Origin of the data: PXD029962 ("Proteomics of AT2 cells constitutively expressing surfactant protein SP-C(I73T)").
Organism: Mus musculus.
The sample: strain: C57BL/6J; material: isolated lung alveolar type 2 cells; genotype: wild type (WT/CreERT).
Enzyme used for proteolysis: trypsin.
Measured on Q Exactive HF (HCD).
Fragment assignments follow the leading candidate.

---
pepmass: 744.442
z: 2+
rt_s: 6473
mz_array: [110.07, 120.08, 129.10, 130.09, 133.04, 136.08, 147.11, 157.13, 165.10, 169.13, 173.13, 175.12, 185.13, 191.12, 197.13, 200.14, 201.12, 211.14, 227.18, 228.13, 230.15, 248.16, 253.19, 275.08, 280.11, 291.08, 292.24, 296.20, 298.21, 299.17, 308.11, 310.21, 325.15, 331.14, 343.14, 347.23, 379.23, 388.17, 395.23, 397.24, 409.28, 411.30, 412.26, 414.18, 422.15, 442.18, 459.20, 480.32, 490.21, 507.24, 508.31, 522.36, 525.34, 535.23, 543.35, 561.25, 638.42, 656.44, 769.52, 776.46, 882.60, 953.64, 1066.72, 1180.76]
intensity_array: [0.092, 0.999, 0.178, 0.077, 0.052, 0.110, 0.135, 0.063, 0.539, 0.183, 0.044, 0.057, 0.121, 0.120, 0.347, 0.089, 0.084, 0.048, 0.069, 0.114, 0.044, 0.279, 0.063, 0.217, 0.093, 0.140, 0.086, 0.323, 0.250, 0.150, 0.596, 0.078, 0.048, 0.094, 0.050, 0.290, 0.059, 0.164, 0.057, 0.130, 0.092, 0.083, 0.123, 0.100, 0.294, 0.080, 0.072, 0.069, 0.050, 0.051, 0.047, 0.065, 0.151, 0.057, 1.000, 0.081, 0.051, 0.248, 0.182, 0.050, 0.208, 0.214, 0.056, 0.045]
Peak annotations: 120.08 is imm. F; 129.10 is y1-H2O; 130.09 is y1-NH3; 133.04 is imm. C(cam); 147.11 is y1; 157.13 is int LA-CO; 169.13 is int PV-CO; 173.13 is int VT-CO; 185.13 is int LA; 197.13 is int PV; 200.14 is int NL-CO; 201.12 is int VT; 211.14 is int LP; 227.18 is int LL; 228.13 is int NL; 230.15 is y2-H2O; 248.16 is y2; 275.08 is int C[Carbamidomethyl]N; 280.11 is a2; 296.20 is int PVV; 298.21 is int LAL; 299.17 is int NLA; 308.11 is b2; 310.21 is int LPV; 347.23 is y3; 388.17 is int C[Carbamidomethyl]NL; 397.24 is int PVVT; 409.28 is int LPVV; 411.30 is int LALL; 412.26 is int NLAL; 422.15 is b3; 459.20 is int C[Carbamidomethyl]NLA; 507.24 is a4; 525.34 is y5-H2O; 535.23 is b4; 543.35 is y5; 638.42 is y6-H2O; 656.44 is y6; 769.52 is y7; 882.60 is y8; 953.64 is y9; 1066.72 is y10; 1180.76 is y11
Peptide: FC[Carbamidomethyl]NLALLLPVVTK (0.99)
Share of listed intensity explained: 80%
Taxon: Mus musculus
Precursor neutral mass: 1486.869 Da